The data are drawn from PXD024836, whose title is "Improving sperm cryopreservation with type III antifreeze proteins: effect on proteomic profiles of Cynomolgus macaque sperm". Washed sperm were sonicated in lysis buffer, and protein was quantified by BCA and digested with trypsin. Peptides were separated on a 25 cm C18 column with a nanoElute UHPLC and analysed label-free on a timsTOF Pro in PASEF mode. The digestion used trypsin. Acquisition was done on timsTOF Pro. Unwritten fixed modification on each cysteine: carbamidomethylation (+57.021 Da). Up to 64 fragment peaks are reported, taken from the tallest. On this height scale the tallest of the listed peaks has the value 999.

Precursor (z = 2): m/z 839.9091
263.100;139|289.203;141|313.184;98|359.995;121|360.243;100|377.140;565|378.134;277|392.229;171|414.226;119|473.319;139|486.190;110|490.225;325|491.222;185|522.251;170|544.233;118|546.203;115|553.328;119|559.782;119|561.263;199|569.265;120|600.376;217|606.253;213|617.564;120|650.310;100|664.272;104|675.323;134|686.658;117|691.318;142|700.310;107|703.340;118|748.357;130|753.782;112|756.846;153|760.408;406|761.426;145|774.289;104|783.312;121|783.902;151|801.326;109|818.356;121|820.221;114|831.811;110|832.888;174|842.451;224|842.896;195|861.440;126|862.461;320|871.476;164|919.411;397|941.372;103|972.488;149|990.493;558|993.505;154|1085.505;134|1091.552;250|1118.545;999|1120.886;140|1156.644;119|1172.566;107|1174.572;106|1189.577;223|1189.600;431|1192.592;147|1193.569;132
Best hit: DFNLAQETCQLAIR (99%)
Molecular formula: C71H115N21O24S | Calculated mass: 1677.8145 Da | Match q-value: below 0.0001 | Measured neutral mass: 1677.804 Da
Fragment ions:
- b2, 263.100
- LAQ internal, 313.184
- b3, 377.140
- b4, 490.225
- b5-NH3, 544.233
- y9²⁺, 559.782
- b5, 561.263
- y5, 600.376
- y6, 760.408
- b7-NH3, 801.326
- b7, 818.356
- y7, 861.440
- b8, 919.411
- y8-H2O, 972.488
- y8, 990.493
- y9, 1118.545
- y10-NH3, 1172.566
- y10, 1189.600